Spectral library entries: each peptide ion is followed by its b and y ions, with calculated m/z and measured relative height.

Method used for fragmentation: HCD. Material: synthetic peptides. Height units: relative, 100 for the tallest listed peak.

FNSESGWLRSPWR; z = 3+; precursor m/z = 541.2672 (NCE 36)
175.119 : 25 "y1"
262.119 : 13 "b2"
349.151 : 2 "b3"
351.196 : 1 "y5^2"
407.738 : 4 "y6^2"
458.251 : 8 "y3"
500.777 : 3 "y7^2"
529.288 : 15 "y8^2"
545.283 : 17 "y4"
572.804 : 71 "y9^2"
637.325 : 21 "y10^2"
680.841 : 100 "y11^2"
737.863 : 55 "y12^2"

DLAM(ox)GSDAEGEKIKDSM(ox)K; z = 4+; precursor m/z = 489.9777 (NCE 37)
147.113 : 70 "y1"
229.118 : 100 "b2"
294.148 : 13 "y2"
300.155 : 30 "b3"
351.187 : 4 "y9^3"
381.180 : 30 "y3"
433.244 : 13 "y7^2"
496.207 : 30 "y4"
497.766 : 9 "y8^2"
526.276 : 61 "y9^2"
590.798 : 17 "y10^2"
624.302 : 35 "y5"
626.316 : 39 "y11^2"
683.830 : 17 "y12^2"
727.346 : 4 "y13^2"
737.386 : 35 "y6"
755.856 : 43 "y14^2"
865.481 : 9 "y7"
1051.545 : 13 "y9"

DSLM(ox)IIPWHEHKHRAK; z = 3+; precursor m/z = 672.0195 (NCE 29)
147.113 : 3 "y1"
203.066 : 6 "b2"
316.150 : 9 "b3"
374.251 : 2 "y3"
388.736 : 1 "y6^2"
463.186 : 18 "b4"
511.310 : 7 "y4"
521.786 : 7 "y8^2"
555.276 : 1 "b9^2"
576.270 : 7 "b5"
614.826 : 5 "y9^2"
639.405 : 3 "y5"
663.352 : 100 "y10^2"
689.354 : 1 "b6"
719.894 : 39 "y11^2"
776.436 : 38 "y12^2"
786.407 : 1 "b7"
849.954 : 25 "y13^2"
905.506 : 3 "y7"
906.496 : 3 "y14^2"
1042.565 : 2 "y8"
1325.697 : 2 "y10"

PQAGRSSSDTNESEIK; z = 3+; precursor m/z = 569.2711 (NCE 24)
147.113 : 7 "y1"
226.119 : 26 "b2"
260.197 : 23 "y2"
297.156 : 5 "b3"
342.675 : 1 "b7^2"
443.704 : 11 "b9^2"
476.271 : 5 "y4"
494.228 : 3 "b10^2"
551.250 : 4 "b11^2"
605.314 : 1 "y5"
615.771 : 8 "b12^2"
659.287 : 3 "b13^2"
705.329 : 13 "y13^2"
719.357 : 4 "y6"
723.808 : 34 "b14^2"
740.847 : 100 "y14^2"
780.350 : 6 "b15^2"
804.877 : 50 "y15^2"
820.405 : 8 "y7"
1022.464 : 1 "y9"

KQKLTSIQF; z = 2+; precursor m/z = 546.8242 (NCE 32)
166.086 : 50 "y1"
257.161 : 11 "b2"
294.145 : 51 "y2"
343.713 : 4 "b6^2"
385.256 : 17 "b3"
400.255 : 20 "b7^2"
407.229 : 3 "y3"
464.285 : 36 "b8^2"
498.340 : 18 "b4"
599.388 : 26 "b5"
686.420 : 35 "b6"
799.504 : 100 "b7"
836.488 : 15 "y7"
927.562 : 20 "b8"
964.546 : 8 "y8"